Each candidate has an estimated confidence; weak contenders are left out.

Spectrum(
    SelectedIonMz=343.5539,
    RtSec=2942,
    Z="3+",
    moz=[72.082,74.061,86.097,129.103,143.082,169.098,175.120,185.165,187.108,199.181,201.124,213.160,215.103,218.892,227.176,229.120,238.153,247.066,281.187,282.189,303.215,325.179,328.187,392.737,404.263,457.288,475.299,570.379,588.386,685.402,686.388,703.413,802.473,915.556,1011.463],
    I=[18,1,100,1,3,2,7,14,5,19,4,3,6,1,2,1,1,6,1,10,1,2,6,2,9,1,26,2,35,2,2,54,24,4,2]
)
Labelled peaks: 175.120 [y1]; 303.215 [y2]; 404.263 [y3]; 475.299 [y4]; 238.153 [y4^2+]; 588.386 [y5]; 703.413 [y6]; 802.473 [y7]; 915.556 [y8]; 227.176 [b2]; 457.288 [y4-H2O]; 570.379 [y5-H2O]; 685.402 [y6-H2O]; 686.388 [y6-NH3]; 392.737 [y7-H2O^2+]; 199.181 [a2]; 185.165 [internal IV-CO]; 187.108 [internal VD-CO]; 201.124 [internal DI-CO]; 213.160 [internal IV]; 215.103 [internal VD]; 229.120 [internal DI]; 328.187 [internal IVD]; 72.082 [V immonium]; 74.061 [T immonium]; 86.097 [L/I immonium]
Top candidate: IIVDIATKR
Conf.: 99%
Calculated mass: 1027.6390 Da; Mass error: +0.9 ppm; Backbone bonds with an ion: 8 of 8; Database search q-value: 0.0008; Protein's organism: Homo sapiens; Neutral mass: 1027.640 Da

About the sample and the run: In terms of species, the sample is from Homo sapiens. Conditions of this sample: extract: MHC class I immunoprecipitated peptides. These peptides were analyzed without prior protease digestion. The measurements were made on orbitrap.